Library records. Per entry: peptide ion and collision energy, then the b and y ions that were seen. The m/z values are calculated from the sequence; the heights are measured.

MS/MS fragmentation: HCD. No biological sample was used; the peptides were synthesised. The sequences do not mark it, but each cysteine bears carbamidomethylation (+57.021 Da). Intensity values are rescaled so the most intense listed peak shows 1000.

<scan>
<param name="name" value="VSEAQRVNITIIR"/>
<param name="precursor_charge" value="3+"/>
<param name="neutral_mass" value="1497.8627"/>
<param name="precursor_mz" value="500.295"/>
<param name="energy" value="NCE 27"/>
<data>
  <ion mz="187.1077" intensity="90" assignment="b(2)"/>
  <ion mz="401.2871" intensity="20" assignment="y(3)"/>
  <ion mz="442.7329" intensity="10" assignment="b(8)²⁺"/>
  <ion mz="492.8193" intensity="30" assignment="y(8)²⁺"/>
  <ion mz="502.3347" intensity="60" assignment="y(4)"/>
  <ion mz="556.8486" intensity="100" assignment="y(9)²⁺"/>
  <ion mz="592.3671" intensity="280" assignment="y(10)²⁺"/>
  <ion mz="615.4188" intensity="20" assignment="y(5)"/>
  <ion mz="656.8884" intensity="650" assignment="y(11)²⁺"/>
  <ion mz="700.4044" intensity="1000" assignment="y(12)²⁺"/>
  <ion mz="729.4617" intensity="30" assignment="y(6)"/>
  <ion mz="884.4584" intensity="10" assignment="b(8)"/>
</data>
</scan>

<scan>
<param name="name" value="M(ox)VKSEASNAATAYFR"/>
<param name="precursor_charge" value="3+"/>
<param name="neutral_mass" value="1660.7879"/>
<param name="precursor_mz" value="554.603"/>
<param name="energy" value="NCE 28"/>
<data>
  <ion mz="175.1190" intensity="50" assignment="y(1)"/>
  <ion mz="247.1111" intensity="50" assignment="b(2)"/>
  <ion mz="322.1874" intensity="60" assignment="y(2)"/>
  <ion mz="329.1714" intensity="60" assignment="y(5)²⁺"/>
  <ion mz="331.6625" intensity="50" assignment="b(6)²⁺"/>
  <ion mz="375.1786" intensity="40" assignment="b(7)²⁺"/>
  <ion mz="375.2061" intensity="10" assignment="b(3)"/>
  <ion mz="400.2085" intensity="40" assignment="y(7)²⁺"/>
  <ion mz="432.2000" intensity="360" assignment="b(8)²⁺"/>
  <ion mz="462.2381" intensity="20" assignment="b(4)"/>
  <ion mz="467.7186" intensity="480" assignment="b(9)²⁺"/>
  <ion mz="485.2507" intensity="320" assignment="y(3)"/>
  <ion mz="503.2371" intensity="70" assignment="b(10)²⁺"/>
  <ion mz="553.7610" intensity="50" assignment="b(11)²⁺"/>
  <ion mz="556.2878" intensity="470" assignment="y(4)"/>
  <ion mz="591.2807" intensity="40" assignment="b(5)"/>
  <ion mz="644.3018" intensity="10" assignment="y(12)²⁺"/>
  <ion mz="657.3355" intensity="1000" assignment="y(5)"/>
  <ion mz="662.3178" intensity="140" assignment="b(6)"/>
  <ion mz="708.3493" intensity="10" assignment="y(13)²⁺"/>
  <ion mz="728.3726" intensity="580" assignment="y(6)"/>
  <ion mz="749.3498" intensity="140" assignment="b(7)"/>
  <ion mz="799.4097" intensity="160" assignment="y(7)"/>
  <ion mz="863.3928" intensity="150" assignment="b(8)"/>
  <ion mz="913.4526" intensity="30" assignment="y(8)"/>
  <ion mz="934.4299" intensity="60" assignment="b(9)"/>
  <ion mz="1005.4670" intensity="20" assignment="b(10)"/>
</data>
</scan>

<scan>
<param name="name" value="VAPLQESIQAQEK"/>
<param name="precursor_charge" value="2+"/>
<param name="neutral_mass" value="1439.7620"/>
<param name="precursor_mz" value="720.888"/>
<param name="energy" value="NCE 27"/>
<data>
  <ion mz="147.1128" intensity="10" assignment="y(1)"/>
  <ion mz="171.1128" intensity="30" assignment="b(2)"/>
  <ion mz="268.1656" intensity="20" assignment="b(3)"/>
  <ion mz="276.1554" intensity="20" assignment="y(2)"/>
  <ion mz="404.2140" intensity="10" assignment="y(3)"/>
  <ion mz="475.2511" intensity="50" assignment="y(4)"/>
  <ion mz="509.3082" intensity="10" assignment="b(5)"/>
  <ion mz="530.7671" intensity="30" assignment="y(9)²⁺"/>
  <ion mz="587.3091" intensity="10" assignment="y(10)²⁺"/>
  <ion mz="603.3097" intensity="40" assignment="y(5)"/>
  <ion mz="635.8355" intensity="1000" assignment="y(11)²⁺"/>
  <ion mz="638.3508" intensity="10" assignment="b(6)"/>
  <ion mz="671.3541" intensity="80" assignment="y(12)²⁺"/>
  <ion mz="716.3937" intensity="30" assignment="y(6)"/>
  <ion mz="803.4258" intensity="80" assignment="y(7)"/>
  <ion mz="932.4683" intensity="120" assignment="y(8)"/>
  <ion mz="1060.5270" intensity="150" assignment="y(9)"/>
  <ion mz="1173.6110" intensity="30" assignment="y(10)"/>
  <ion mz="1270.6637" intensity="50" assignment="y(11)"/>
</data>
</scan>

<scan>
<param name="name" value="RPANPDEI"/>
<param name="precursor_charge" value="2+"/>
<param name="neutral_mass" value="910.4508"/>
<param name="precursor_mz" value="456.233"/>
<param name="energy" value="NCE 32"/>
<data>
  <ion mz="132.1019" intensity="350" assignment="y(1)"/>
  <ion mz="220.1242" intensity="10" assignment="b(4)²⁺"/>
  <ion mz="254.1611" intensity="100" assignment="b(2)"/>
  <ion mz="261.1445" intensity="20" assignment="y(2)"/>
  <ion mz="268.6506" intensity="10" assignment="b(5)²⁺"/>
  <ion mz="325.1983" intensity="90" assignment="b(3)"/>
  <ion mz="326.1641" intensity="50" assignment="b(6)²⁺"/>
  <ion mz="390.6854" intensity="20" assignment="b(7)²⁺"/>
  <ion mz="439.2412" intensity="1000" assignment="b(4)"/>
  <ion mz="473.2242" intensity="40" assignment="y(4)"/>
  <ion mz="536.2939" intensity="20" assignment="b(5)"/>
  <ion mz="651.3209" intensity="810" assignment="b(6)"/>
  <ion mz="780.3635" intensity="470" assignment="b(7)"/>
</data>
</scan>

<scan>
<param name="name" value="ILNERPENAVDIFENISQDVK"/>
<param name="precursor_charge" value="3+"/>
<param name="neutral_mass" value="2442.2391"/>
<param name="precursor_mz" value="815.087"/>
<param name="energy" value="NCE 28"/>
<data>
  <ion mz="147.1128" intensity="240" assignment="y(1)"/>
  <ion mz="227.1754" intensity="220" assignment="b(2)"/>
  <ion mz="246.1812" intensity="160" assignment="y(2)"/>
  <ion mz="341.2183" intensity="40" assignment="b(3)"/>
  <ion mz="361.2082" intensity="110" assignment="y(3)"/>
  <ion mz="483.7538" intensity="130" assignment="b(8)²⁺"/>
  <ion mz="489.2667" intensity="110" assignment="y(4)"/>
  <ion mz="519.2723" intensity="440" assignment="b(9)²⁺"/>
  <ion mz="540.2720" intensity="90" assignment="y(9)²⁺"/>
  <ion mz="568.8066" intensity="100" assignment="b(10)²⁺"/>
  <ion mz="576.2988" intensity="610" assignment="y(5)"/>
  <ion mz="626.3200" intensity="1000" assignment="b(11)²⁺"/>
  <ion mz="682.8621" intensity="180" assignment="b(12)²⁺"/>
  <ion mz="689.3828" intensity="200" assignment="y(6)"/>
  <ion mz="756.3963" intensity="50" assignment="b(13)²⁺"/>
  <ion mz="803.4258" intensity="490" assignment="y(7)"/>
  <ion mz="820.9175" intensity="80" assignment="b(14)²⁺"/>
  <ion mz="852.4574" intensity="30" assignment="b(7)"/>
  <ion mz="877.9390" intensity="50" assignment="b(15)²⁺"/>
  <ion mz="932.4683" intensity="570" assignment="y(8)"/>
  <ion mz="934.4811" intensity="150" assignment="b(16)²⁺"/>
  <ion mz="966.5003" intensity="50" assignment="b(8)"/>
  <ion mz="977.9971" intensity="30" assignment="b(17)²⁺"/>
  <ion mz="987.5000" intensity="40" assignment="y(17)²⁺"/>
  <ion mz="1037.5375" intensity="350" assignment="b(9)"/>
  <ion mz="1079.5367" intensity="740" assignment="y(9)"/>
  <ion mz="1109.0427" intensity="260" assignment="y(19)²⁺"/>
  <ion mz="1136.6058" intensity="210" assignment="b(10)"/>
  <ion mz="1165.5848" intensity="70" assignment="y(20)²⁺"/>
  <ion mz="1192.6208" intensity="120" assignment="y(10)"/>
  <ion mz="1251.6328" intensity="680" assignment="b(11)"/>
  <ion mz="1307.6478" intensity="370" assignment="y(11)"/>
  <ion mz="1364.7168" intensity="240" assignment="b(12)"/>
  <ion mz="1406.7162" intensity="40" assignment="y(12)"/>
  <ion mz="1511.7853" intensity="50" assignment="b(13)"/>
</data>
</scan>

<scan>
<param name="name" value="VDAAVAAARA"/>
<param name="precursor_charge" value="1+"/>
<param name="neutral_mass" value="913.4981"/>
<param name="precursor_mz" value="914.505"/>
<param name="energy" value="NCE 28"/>
<data>
  <ion mz="286.1397" intensity="20" assignment="b(3)"/>
  <ion mz="317.1932" intensity="20" assignment="y(3)"/>
  <ion mz="357.1768" intensity="90" assignment="b(4)"/>
  <ion mz="388.2303" intensity="20" assignment="y(4)"/>
  <ion mz="456.2453" intensity="50" assignment="b(5)"/>
  <ion mz="459.2674" intensity="20" assignment="y(5)"/>
  <ion mz="527.2824" intensity="50" assignment="b(6)"/>
  <ion mz="558.3358" intensity="20" assignment="y(6)"/>
  <ion mz="598.3195" intensity="60" assignment="b(7)"/>
  <ion mz="629.3729" intensity="30" assignment="y(7)"/>
  <ion mz="669.3566" intensity="10" assignment="b(8)"/>
  <ion mz="700.4100" intensity="1000" assignment="y(8)"/>
  <ion mz="825.4577" intensity="100" assignment="b(9)"/>
</data>
</scan>

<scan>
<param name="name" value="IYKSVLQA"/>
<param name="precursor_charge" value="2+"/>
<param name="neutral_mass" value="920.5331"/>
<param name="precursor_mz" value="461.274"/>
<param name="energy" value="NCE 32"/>
<data>
  <ion mz="218.1135" intensity="357" assignment="y(2)"/>
  <ion mz="277.1547" intensity="275" assignment="b(2)"/>
  <ion mz="331.1976" intensity="204" assignment="y(3)"/>
  <ion mz="405.2496" intensity="173" assignment="b(3)"/>
  <ion mz="492.2816" intensity="235" assignment="b(4)"/>
  <ion mz="591.3501" intensity="888" assignment="b(5)"/>
  <ion mz="645.3930" intensity="1000" assignment="y(6)"/>
  <ion mz="704.4341" intensity="592" assignment="b(6)"/>
  <ion mz="808.4564" intensity="582" assignment="y(7)"/>
</data>
</scan>

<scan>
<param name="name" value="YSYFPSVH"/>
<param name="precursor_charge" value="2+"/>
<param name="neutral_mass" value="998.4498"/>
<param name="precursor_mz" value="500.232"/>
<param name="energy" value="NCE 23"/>
<data>
  <ion mz="156.0768" intensity="150" assignment="y(1)"/>
  <ion mz="251.1026" intensity="590" assignment="b(2)"/>
  <ion mz="255.1452" intensity="30" assignment="y(2)"/>
  <ion mz="342.1772" intensity="40" assignment="y(3)"/>
  <ion mz="375.1845" intensity="120" assignment="y(6)²⁺"/>
  <ion mz="414.1660" intensity="170" assignment="b(3)"/>
  <ion mz="418.7005" intensity="30" assignment="y(7)²⁺"/>
  <ion mz="439.2299" intensity="1000" assignment="y(4)"/>
  <ion mz="561.2344" intensity="70" assignment="b(4)"/>
  <ion mz="586.2984" intensity="520" assignment="y(5)"/>
  <ion mz="749.3617" intensity="720" assignment="y(6)"/>
  <ion mz="836.3937" intensity="360" assignment="y(7)"/>
</data>
</scan>